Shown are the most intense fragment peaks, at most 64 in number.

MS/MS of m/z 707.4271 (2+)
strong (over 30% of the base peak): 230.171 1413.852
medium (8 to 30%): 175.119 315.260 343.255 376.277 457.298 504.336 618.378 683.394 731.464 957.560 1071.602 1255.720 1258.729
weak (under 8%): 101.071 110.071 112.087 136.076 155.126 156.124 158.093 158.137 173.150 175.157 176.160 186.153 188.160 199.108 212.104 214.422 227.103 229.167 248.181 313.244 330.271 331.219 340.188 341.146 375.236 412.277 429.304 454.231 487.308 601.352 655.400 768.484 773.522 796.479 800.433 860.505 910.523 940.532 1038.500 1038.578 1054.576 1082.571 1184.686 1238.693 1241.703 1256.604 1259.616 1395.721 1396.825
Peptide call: [+229.1629]-INPELNQK[+229.1629]
How sure: 99%
Elemental formula: C57[13C]8H110N14[15N]2O18
Precursor error: +0.2 ppm
Explained intensity: 73%
Backbone bonds with an ion: 7 of 7
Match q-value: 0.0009
Measured neutral mass: 1412.840 Da
Order not shown by the fragments: none
Interpreted peaks: 101.071 (imm Q) | 230.171 (tag ion) | 315.260 (a1) | 340.188 (internal PEL) | 341.146 (internal NPE) | 343.255 (b1) | 376.277 (y1) | 429.304 (a2) | 454.231 (internal NPEL) | 457.298 (b2) | 487.308 (y2-17) | 504.336 (y2) | 601.352 (y3-17) | 618.378 (y3) | 655.400 (a4) | 683.394 (b4) | 731.464 (y4) | 768.484 (a5) | 796.479 (b5) | 860.505 (y5) | 910.523 (b6) | 940.532 (y6-17) | 957.560 (y6) | 1038.578 (b7) | 1054.576 (y7-17) | 1071.602 (y7) | 1413.852 (precursor)

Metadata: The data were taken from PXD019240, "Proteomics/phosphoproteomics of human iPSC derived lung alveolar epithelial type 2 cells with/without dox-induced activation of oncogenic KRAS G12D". Organism(s): Homo sapiens. Experimental condition: strain: iPSC line with NKX2-1 GFP and SFTPC tdTomato reporters; material: iPSC-derived alveolar epithelial type 2 cells; genotype: doxycycline-inducible KRAS G12D in AAVS1; extract: whole proteome; tmt mix: doxycycline vs vehicle. Protease: trypsin. Instrument: Q Exactive HF-X. Peaks come from MaxQuant's processed lists, in which most multiply charged fragments are given as 1+.